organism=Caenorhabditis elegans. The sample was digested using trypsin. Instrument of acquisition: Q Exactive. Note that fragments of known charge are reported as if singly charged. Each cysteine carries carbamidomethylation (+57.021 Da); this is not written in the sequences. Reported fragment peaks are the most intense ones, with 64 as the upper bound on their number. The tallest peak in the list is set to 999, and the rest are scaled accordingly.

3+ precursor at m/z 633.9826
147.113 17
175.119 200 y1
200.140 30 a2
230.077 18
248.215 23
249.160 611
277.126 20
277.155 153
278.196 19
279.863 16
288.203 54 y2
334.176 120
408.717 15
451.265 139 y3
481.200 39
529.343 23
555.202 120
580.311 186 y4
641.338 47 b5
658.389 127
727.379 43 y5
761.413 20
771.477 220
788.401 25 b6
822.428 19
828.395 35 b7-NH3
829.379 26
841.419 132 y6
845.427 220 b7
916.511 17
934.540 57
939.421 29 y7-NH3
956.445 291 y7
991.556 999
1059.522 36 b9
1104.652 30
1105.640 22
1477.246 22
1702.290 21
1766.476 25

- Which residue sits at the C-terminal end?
  R, that is, arginine.

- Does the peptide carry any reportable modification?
  Negative.

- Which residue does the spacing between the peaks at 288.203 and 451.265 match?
  Observed 163.062, residue mass 163.063, matched to tyrosine (Y).

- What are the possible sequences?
    NLREQFGVDNFEYLR (99%)

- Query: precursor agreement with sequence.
  The expected m/z is 633.9831, making the error -0.8 ppm.

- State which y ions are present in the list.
  y1, y2, y3, y4, y5, y6 and y7.

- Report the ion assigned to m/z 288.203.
  m/z 288.203 is y2: the last 2 residues (LR), charge 1+.